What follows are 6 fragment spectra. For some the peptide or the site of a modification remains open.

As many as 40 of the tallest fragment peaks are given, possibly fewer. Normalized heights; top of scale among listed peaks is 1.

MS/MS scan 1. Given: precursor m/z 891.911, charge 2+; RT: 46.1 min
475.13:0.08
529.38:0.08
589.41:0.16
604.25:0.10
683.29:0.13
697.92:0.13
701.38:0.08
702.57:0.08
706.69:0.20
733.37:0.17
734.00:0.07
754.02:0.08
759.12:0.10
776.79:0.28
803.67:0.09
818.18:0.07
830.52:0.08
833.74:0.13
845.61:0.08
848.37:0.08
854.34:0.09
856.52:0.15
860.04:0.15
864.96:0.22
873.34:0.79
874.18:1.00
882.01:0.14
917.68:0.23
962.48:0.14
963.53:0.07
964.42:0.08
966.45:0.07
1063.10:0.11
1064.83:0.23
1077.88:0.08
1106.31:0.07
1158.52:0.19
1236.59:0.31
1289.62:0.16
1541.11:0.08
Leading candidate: ETSAGTGDFNTLLDN(+0.98)AR
Probability correct: 0.85
Modified residues: deamidation on N15 | Molecular formula: C73H115N21O31 | Observed mass: 1781.807 Da | Residues the ladder does not order: E1-S3, G5-T6, L13-R17
Annotated peaks: 529.38 (b(6)-H2O) | 589.41 (y(5)) | 604.25 (b(7)) | 697.92 (y(13)^2) | 701.38 (b(8)-H2O) | 702.57 (y(6)) | 733.37 (y(14)^2) | 803.67 (y(7)) | 848.37 (b(9)-H2O) | 917.68 (y(8)) | 962.48 (b(10)-H2O) | 1064.83 (y(9)) | 1236.59 (y(11)) | 1289.62 (b(13)-H2O)

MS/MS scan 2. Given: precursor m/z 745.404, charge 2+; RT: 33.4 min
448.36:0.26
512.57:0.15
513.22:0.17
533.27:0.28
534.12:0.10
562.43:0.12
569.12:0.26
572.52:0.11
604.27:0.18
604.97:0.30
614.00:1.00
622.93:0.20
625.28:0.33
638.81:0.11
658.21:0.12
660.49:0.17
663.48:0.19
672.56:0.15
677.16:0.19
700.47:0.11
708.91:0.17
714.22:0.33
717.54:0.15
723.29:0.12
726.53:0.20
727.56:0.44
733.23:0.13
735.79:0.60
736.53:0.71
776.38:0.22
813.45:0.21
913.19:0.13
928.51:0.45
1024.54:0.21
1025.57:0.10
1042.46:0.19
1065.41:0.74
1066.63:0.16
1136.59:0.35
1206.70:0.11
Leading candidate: (+27.99)-IVLAHDVHETTVK
Probability correct: 0.80
Observed mass: 1488.793 Da
Annotated peaks: 448.36 (y(4)) | 533.27 (y(9)^2) | 562.43 (b(5)) | 622.93 (b(11)^2) | 625.28 (y(11)^2) | 677.16 (b(6)) | 714.22 (y(6)) | 736.53 (precursor-H2O^2) | 776.38 (b(7)) | 813.45 (y(7)) | 928.51 (y(8)) | 1024.54 (b(9)-H2O) | 1025.57 (b(9)-H2O isotope) | 1042.46 (b(9)) | 1065.41 (y(9)) | 1136.59 (y(10))

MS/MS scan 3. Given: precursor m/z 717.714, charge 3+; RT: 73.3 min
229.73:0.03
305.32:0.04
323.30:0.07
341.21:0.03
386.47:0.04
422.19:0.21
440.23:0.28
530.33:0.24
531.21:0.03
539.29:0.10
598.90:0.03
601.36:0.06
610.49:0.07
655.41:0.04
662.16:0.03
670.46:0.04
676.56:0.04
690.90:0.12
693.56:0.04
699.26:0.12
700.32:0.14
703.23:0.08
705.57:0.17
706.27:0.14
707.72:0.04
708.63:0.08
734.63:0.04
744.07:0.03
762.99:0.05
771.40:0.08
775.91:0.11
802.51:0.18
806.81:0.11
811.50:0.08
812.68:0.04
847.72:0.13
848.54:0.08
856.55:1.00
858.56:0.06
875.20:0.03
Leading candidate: (+27.99)-GGPTVVATTAAELIAAVAGNDPK
Probability correct: 0.80
Observed mass: 2150.120 Da
Annotated peaks: 422.19 (b(5)-H2O or y(9)^2) | 440.23 (b(5)) | 530.33 (y(5)) | 531.21 (y(5) isotope) | 539.29 (b(6)) | 598.90 (b(13)^2) | 601.36 (y(6)) | 610.49 (b(7)) | 655.41 (b(14)^2) | 670.46 (y(14)^2) | 690.90 (b(15)^2) | 700.32 (y(7)) | 775.91 (b(17)^2) | 802.51 (b(18)-H2O^2) | 806.81 (y(17)^2) | 811.50 (b(18)^2) | 847.72 (y(18)-H2O^2) | 856.55 (y(18)^2)

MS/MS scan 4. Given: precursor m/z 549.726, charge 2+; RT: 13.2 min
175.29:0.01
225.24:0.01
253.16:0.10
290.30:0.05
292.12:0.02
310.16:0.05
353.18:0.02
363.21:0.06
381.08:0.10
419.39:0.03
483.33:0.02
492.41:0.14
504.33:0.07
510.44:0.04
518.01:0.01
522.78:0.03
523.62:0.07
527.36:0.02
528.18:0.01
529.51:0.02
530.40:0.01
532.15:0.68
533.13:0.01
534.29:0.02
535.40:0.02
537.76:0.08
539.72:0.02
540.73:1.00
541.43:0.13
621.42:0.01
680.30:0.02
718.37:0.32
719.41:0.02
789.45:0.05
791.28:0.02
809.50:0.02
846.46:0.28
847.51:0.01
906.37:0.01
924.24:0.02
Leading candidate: N(+0.98)HGAPSDEDR
Probability correct: 0.99
Modified residues: deamidation on N1 | Molecular formula: C42H63N15O20 | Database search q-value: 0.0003 | Observed mass: 1097.437 Da | Residues the ladder does not order: P5-S6
Annotated peaks: 253.16 (b(2)) | 290.30 (y(2)) | 310.16 (b(3)) | 363.21 (b(4)-H2O) | 381.08 (b(4)) | 419.39 (y(3)) | 492.41 (y(9)^2) | 534.29 (y(4)) | 540.73 (precursor-H2O^2) | 680.30 (b(7)) | 718.37 (y(6)) | 719.41 (y(6) isotope) | 789.45 (y(7)) | 791.28 (b(8)-H2O) | 809.50 (b(8)) | 846.46 (y(8)) | 847.51 (y(8) isotope) | 924.24 (b(9))

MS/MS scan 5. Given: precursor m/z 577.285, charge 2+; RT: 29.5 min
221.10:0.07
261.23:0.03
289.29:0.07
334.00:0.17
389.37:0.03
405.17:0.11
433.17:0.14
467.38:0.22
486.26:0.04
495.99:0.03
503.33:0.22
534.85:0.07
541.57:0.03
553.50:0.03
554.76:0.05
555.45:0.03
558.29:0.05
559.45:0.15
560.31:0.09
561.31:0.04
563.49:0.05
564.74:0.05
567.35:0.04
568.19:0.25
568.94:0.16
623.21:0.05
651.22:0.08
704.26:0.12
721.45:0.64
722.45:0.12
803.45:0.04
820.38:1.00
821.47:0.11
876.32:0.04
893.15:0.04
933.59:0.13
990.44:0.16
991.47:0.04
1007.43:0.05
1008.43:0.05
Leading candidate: YGIVW(+31.99)NQNK
Probability correct: 0.90
Modified residues: dioxidation on W5 | Molecular formula: C52H76N14O16 | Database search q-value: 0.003 | Observed mass: 1152.555 Da | Residues the ladder does not order: none
Annotated peaks: 221.10 (b(2)) | 261.23 (y(2)) | 334.00 (b(3)) | 389.37 (y(3)) | 405.17 (a(4)) | 433.17 (b(4)) | 467.38 (y(7)^2) | 486.26 (y(4)-NH3) | 495.99 (y(8)^2) | 503.33 (y(4)) | 568.19 (precursor-H2O^2) | 623.21 (a(5)) | 651.22 (b(5)) | 704.26 (y(5)-NH3) | 721.45 (y(5)) | 722.45 (y(5) isotope) | 803.45 (y(6)-NH3) | 820.38 (y(6)) | 821.47 (y(6) isotope) | 876.32 (b(7)-NH3) | 933.59 (y(7)) | 990.44 (y(8)) | 991.47 (y(8) isotope) | 1007.43 (b(8))

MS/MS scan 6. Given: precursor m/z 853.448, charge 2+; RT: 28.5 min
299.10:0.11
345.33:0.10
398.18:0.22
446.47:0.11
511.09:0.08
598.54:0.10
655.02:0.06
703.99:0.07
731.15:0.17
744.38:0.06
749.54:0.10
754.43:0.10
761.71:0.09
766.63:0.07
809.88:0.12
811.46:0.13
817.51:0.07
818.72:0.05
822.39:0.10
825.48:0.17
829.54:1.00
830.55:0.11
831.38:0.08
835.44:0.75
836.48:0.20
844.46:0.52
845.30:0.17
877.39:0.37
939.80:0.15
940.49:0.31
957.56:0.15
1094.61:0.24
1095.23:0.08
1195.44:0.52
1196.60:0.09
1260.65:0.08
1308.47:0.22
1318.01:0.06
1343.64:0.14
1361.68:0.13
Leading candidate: (+27.99)-GVNVITHQPGTGATPTK
Probability correct: 0.85
Modified residues: formylation on the N-terminus | Molecular formula: C73H120N22O25 | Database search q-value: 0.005 | Observed mass: 1704.881 Da | Residues the ladder does not order: G1-V2, P9-A13, P15-K17
Annotated peaks: 299.10 (b(3)) | 345.33 (y(3)) | 398.18 (b(4)) | 446.47 (y(4)) | 511.09 (b(5)) | 598.54 (y(12)^2) | 655.02 (y(13)^2) | 749.54 (b(7)) | 761.71 (y(15)^2) | 829.54 (y(9)) | 830.55 (y(9) isotope) | 844.46 (precursor-H2O^2) | 877.39 (b(8)) | 940.49 (y(10)-NH3) | 957.56 (y(10)) | 1094.61 (y(11)) | 1195.44 (y(12)) | 1196.60 (y(12) isotope) | 1260.65 (b(13)) | 1308.47 (y(13)) | 1343.64 (b(14)-H2O) | 1361.68 (b(14))

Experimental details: In terms of species, the sample is from Verticillium longisporum. Conditions of this sample: strain: Vl43; material: culture supernatant (exoproteome); medium: simulated xylem medium; time: 4 days in test medium after 4 days pre-culture. Enzymatic digestion was performed using trypsin. Precursors were fragmented using CID; instrument: LTQ Orbitrap Velos. Low-resolution MS/MS; allow 0.5 m/z on fragment masses.